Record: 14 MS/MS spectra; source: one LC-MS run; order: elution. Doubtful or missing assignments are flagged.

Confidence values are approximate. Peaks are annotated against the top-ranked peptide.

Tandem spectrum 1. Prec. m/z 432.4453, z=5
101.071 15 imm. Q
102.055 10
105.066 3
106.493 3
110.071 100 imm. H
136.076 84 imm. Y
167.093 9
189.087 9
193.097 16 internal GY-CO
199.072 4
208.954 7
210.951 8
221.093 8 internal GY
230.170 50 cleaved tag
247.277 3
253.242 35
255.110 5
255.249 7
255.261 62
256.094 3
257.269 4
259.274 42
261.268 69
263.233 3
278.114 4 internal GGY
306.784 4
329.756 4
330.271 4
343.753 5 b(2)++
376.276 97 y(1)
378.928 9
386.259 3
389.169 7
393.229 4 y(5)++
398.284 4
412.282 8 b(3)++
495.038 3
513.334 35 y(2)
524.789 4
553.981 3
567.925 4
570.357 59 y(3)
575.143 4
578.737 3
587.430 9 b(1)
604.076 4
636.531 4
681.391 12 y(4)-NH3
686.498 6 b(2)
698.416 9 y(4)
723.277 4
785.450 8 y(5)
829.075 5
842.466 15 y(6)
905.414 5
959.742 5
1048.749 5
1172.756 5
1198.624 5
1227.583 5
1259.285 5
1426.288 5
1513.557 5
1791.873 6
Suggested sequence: (tmt)-K(tmt)VHSQ(deam)GGYGSQGHK(tmt) [very likely, 90%]
Chemical formula: C86[13C]12H155N24[15N]3O27; Taxon: Mytilus galloprovincialis

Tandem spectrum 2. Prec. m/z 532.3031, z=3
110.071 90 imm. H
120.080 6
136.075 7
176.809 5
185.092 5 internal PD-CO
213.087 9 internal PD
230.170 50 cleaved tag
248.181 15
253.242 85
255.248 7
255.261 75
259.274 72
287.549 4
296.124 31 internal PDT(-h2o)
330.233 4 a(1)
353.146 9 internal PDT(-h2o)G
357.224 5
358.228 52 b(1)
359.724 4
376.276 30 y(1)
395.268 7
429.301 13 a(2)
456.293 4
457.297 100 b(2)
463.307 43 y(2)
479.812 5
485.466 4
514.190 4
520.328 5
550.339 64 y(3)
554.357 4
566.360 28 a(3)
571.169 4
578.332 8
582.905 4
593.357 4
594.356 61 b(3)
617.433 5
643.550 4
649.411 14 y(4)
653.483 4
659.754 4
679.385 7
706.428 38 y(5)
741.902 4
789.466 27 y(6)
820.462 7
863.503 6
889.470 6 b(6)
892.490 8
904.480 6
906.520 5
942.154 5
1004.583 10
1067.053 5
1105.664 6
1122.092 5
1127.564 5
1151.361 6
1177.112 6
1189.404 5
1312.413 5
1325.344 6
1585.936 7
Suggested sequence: (tmt)-QVHPDT(-h2o)GVSSK(tmt) [very likely, 85%]; alternatively another sequence or form [long shot, 15%]
Chemical formula: C64[13C]8H117N17[15N]2O21; Taxon: Mytilus galloprovincialis

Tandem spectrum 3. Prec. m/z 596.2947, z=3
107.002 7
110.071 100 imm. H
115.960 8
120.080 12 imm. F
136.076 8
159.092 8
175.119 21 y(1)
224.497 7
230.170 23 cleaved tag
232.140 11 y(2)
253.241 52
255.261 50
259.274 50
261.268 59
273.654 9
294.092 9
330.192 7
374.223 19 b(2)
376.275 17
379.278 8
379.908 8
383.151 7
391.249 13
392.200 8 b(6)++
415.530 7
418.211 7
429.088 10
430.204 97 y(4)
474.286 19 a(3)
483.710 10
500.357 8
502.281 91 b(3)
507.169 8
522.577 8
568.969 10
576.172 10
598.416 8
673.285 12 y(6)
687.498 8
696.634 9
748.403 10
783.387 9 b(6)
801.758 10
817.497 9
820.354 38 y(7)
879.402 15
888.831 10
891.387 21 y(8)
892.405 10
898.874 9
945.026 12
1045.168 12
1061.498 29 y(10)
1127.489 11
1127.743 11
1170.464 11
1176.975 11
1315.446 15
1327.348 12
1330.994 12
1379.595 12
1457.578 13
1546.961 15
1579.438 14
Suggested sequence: (tmt)-SGQHSGLAFQDS(-h2o)EGR [very likely, 85%]; alternatively another sequence or form [long shot, 15%]
Chemical formula: C72[13C]4H116N23[15N]O26

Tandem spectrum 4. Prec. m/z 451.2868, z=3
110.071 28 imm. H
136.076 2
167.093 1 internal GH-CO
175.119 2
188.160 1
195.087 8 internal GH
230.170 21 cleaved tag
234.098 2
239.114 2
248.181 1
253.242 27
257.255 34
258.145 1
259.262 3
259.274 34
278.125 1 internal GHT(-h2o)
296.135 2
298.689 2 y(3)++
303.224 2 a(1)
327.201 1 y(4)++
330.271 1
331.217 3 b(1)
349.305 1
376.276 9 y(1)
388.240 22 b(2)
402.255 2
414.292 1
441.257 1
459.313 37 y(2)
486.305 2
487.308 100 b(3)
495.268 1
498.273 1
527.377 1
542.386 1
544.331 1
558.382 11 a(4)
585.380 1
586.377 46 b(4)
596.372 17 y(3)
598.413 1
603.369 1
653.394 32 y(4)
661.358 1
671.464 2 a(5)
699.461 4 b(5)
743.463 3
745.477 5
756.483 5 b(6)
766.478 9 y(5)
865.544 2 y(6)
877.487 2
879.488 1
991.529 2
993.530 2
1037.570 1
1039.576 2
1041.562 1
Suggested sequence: (tmt)-TGVVIGHT(-h2o)K(tmt) [very likely, 90%]
Chemical formula: C56[13C]8H108N14[15N]2O15; Taxon: Mytilus galloprovincialis

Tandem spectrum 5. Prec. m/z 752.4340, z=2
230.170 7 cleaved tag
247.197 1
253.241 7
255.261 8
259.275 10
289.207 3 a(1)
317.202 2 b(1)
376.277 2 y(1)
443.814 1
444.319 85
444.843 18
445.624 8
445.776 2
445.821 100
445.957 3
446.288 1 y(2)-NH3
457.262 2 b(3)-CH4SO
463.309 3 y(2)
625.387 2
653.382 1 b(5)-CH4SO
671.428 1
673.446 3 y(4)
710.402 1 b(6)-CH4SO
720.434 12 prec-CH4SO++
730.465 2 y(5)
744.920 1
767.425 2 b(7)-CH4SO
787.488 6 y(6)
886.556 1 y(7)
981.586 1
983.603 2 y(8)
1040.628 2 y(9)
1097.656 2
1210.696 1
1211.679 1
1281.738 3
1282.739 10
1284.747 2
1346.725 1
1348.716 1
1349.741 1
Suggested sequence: (tmt)-SM(ox)GPVGGPISK(tmt) [very likely, 90%]
Chemical formula: C60[13C]8H116N14[15N]2O19S; Taxon: Mytilus galloprovincialis; Cleavage: one end was not made by the enzyme

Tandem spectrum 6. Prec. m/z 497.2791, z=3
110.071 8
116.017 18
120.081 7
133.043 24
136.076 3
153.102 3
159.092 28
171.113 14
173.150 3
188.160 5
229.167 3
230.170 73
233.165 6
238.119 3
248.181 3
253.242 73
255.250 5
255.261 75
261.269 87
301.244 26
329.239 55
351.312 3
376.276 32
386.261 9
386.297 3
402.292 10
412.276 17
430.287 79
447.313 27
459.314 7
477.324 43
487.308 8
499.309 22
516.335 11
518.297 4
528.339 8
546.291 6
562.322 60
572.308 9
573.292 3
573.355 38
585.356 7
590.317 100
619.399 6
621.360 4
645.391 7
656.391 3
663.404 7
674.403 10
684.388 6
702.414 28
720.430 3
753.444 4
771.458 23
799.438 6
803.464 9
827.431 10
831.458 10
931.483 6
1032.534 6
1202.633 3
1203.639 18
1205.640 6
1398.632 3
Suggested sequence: none found

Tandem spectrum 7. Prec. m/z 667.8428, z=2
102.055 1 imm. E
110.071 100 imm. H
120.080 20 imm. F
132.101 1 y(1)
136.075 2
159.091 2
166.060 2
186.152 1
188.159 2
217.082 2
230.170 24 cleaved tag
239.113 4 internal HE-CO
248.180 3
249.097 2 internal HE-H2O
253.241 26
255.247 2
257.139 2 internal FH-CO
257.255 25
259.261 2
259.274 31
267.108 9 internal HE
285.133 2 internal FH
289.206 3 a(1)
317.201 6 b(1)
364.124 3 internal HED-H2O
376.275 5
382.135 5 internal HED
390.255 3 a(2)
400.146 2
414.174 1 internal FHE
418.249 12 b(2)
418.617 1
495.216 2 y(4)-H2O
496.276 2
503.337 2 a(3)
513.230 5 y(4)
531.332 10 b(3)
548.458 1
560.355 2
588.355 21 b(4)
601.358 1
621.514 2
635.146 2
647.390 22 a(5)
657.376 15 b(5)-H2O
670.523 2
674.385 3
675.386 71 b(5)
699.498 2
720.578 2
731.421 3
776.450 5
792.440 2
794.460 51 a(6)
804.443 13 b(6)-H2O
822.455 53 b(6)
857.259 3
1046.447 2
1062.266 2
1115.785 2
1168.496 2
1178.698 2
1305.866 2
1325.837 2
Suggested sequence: (tmt)-STIGSFHEDL [near certain, 99%]
Chemical formula: C56[13C]4H92N13[15N]O20; Taxon: Mytilus galloprovincialis; Cleavage: one end was not made by the enzyme

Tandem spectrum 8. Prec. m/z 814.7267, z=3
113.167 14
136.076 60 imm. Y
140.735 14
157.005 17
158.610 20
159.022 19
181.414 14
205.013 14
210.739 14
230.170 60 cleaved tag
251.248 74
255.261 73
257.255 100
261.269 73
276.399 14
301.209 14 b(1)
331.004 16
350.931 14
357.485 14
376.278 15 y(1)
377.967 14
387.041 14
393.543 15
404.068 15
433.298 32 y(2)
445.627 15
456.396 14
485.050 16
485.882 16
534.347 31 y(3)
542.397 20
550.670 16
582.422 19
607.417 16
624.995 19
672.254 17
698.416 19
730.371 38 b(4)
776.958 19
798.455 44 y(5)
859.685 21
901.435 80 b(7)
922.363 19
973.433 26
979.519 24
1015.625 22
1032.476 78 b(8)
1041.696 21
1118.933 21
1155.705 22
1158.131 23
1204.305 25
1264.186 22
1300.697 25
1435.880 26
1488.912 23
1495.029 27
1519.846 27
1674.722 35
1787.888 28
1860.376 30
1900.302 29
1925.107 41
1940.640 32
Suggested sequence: (tmt)-AWQN(deam)GGGMTSSSSYTYTGK(tmt) [very likely, 90%]
Chemical formula: C100[13C]8H162N24[15N]2O36S; Taxon: Mytilus galloprovincialis

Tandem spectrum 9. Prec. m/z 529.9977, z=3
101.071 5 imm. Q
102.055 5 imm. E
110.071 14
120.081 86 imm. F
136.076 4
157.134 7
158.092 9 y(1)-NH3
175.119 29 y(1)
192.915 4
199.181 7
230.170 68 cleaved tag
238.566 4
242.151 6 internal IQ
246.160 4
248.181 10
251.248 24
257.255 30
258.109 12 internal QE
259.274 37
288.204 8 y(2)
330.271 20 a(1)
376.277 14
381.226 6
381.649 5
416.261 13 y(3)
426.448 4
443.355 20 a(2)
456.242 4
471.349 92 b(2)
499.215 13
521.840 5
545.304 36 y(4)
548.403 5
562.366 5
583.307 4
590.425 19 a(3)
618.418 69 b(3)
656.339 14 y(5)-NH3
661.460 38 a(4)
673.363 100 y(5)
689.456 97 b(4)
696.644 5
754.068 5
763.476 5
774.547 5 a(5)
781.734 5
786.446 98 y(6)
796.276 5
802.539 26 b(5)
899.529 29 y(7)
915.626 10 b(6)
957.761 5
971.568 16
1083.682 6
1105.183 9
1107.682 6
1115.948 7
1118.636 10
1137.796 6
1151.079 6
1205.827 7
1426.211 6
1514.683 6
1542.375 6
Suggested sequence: K(tmt)LFAIIQEQLR [near certain, 99%]
Chemical formula: C71[13C]4H127N18[15N]O18

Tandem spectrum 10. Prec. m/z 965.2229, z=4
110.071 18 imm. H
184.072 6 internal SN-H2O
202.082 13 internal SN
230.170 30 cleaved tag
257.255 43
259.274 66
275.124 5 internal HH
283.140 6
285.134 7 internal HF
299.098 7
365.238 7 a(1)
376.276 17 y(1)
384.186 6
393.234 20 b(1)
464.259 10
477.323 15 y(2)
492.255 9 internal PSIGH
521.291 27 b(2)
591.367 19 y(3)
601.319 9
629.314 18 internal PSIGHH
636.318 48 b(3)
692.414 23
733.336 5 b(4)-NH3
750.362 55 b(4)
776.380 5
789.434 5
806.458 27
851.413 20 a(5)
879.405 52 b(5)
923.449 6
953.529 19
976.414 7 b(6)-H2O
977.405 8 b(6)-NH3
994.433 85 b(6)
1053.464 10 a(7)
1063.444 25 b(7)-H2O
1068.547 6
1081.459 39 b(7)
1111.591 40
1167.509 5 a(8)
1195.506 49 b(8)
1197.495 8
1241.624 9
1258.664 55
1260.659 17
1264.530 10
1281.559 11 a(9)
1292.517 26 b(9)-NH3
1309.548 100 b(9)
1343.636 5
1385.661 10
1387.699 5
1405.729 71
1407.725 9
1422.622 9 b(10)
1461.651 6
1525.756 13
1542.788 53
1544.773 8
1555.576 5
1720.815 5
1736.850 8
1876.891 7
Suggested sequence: (tmt)-YQDNEDSNNIN(deam)SVTPSIGHHFFGTFGRNTK(tmt) isolated at M+2 [likely, 70%]; alternatively (tmt)-YQDNEDSNNINSVTPSIGHHFFGTFGRN(deam)TK(tmt) isolated at M+2 [long shot, 10%]; alternatively (tmt)-YQDNEDSNNINSVTPSIGHHFFGTFGRNTK(tmt) isolated at M+3 [long shot, 10%]
A deamidated peptide is hard to tell from a heavier isotope of the unmodified one.
Taxon: Mytilus galloprovincialis

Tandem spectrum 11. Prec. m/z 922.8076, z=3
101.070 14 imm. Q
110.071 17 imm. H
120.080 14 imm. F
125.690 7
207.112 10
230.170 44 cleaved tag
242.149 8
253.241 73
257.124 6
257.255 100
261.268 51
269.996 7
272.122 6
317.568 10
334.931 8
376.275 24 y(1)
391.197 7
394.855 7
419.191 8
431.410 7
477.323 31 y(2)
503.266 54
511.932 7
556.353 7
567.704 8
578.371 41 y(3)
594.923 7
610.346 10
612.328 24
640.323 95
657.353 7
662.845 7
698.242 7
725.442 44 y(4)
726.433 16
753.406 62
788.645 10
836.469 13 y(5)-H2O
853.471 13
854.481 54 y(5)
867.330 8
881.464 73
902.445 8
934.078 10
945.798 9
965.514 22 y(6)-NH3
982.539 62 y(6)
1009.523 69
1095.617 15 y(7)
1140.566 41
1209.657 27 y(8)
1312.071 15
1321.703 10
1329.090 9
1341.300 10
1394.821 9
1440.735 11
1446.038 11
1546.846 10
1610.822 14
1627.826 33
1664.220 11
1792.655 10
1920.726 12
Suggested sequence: (tmt)-GPTHVQQ(deam)M(ox)PSTFNLQEFTTK(tmt) [long shot, 35%]; alternatively (tmt)-GPTHVQ(deam)QM(ox)PSTFNLQEFTTK(tmt) [long shot, 35%]; alternatively (tmt)-GPTHVQQM(ox)PSTFN(deam)LQEFTTK(tmt) [long shot, 10%]; alternatively (tmt)-GPTHVQQM(ox)PSTFNLQEFTTK(tmt) isolated at M+1 [long shot, 5%]; alternatively another sequence or form [long shot, 15%]
A deamidated peptide is hard to tell from a heavier isotope of the unmodified one.
Taxon: Mytilus galloprovincialis

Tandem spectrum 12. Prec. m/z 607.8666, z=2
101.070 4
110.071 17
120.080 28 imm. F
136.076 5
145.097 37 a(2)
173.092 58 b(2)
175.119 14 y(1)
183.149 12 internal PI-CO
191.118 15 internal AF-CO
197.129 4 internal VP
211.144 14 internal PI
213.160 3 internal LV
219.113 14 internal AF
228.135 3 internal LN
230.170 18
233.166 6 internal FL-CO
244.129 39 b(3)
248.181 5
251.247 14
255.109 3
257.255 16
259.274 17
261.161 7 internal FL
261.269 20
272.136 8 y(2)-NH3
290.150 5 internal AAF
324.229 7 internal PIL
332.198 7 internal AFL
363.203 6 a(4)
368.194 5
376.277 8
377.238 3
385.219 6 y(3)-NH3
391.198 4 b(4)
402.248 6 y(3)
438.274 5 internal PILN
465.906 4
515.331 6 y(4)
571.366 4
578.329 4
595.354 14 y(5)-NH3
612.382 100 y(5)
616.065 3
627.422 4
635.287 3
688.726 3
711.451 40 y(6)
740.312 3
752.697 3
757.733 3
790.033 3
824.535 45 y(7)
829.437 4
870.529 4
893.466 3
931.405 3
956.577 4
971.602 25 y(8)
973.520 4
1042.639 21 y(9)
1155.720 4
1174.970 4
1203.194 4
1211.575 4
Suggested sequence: TAAFLVPILNR [near certain, 99%]
Chemical formula: C57H95N15O14; Taxon: Mytilus galloprovincialis

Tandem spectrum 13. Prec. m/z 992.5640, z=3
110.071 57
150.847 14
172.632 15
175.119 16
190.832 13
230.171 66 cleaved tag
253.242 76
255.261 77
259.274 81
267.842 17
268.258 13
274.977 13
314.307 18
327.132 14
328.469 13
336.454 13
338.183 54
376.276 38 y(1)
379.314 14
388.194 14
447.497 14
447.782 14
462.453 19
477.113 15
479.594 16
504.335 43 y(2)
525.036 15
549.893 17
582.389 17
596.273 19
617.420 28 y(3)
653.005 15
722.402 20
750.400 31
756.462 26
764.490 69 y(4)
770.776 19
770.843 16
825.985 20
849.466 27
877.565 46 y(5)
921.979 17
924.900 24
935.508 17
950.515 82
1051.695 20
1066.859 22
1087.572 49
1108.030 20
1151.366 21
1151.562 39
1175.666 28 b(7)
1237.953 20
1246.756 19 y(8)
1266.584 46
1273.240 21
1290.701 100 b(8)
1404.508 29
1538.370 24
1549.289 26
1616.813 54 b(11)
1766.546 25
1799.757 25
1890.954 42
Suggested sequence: (tmt)-QK(tmt)QTSSGDPNDLIQQLFIQK(tmt) [very likely, 90%]
Chemical formula: C123[13C]12H222N31[15N]3O40; Taxon: Mytilus galloprovincialis; Cleavage: one end was not made by the enzyme

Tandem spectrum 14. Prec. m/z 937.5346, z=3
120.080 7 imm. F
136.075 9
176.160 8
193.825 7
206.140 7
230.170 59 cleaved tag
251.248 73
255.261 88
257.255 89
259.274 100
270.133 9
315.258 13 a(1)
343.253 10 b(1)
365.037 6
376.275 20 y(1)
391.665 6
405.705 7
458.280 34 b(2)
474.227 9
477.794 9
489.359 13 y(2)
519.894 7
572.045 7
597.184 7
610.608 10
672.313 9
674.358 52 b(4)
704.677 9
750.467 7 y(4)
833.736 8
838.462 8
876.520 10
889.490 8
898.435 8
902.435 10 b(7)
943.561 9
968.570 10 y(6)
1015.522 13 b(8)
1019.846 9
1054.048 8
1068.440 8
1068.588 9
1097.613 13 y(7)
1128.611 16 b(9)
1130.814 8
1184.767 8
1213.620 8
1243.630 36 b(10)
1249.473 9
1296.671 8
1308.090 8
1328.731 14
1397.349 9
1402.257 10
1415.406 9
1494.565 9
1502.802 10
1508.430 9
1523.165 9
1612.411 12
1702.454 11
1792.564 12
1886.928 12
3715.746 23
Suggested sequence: (tmt)-IDTN(deam)GNGLLDK(tmt)LEFANFLK(tmt) [very likely, 95%]
Chemical formula: C120[13C]12H211N26[15N]3O37

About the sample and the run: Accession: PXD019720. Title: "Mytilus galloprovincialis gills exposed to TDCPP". This sample is of Mytilus galloprovincialis origin. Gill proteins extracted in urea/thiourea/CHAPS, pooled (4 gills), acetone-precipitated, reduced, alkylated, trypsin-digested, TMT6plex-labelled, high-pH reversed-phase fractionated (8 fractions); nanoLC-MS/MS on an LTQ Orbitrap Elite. Digested with trypsin. Acquisition instrument: LTQ Orbitrap Elite.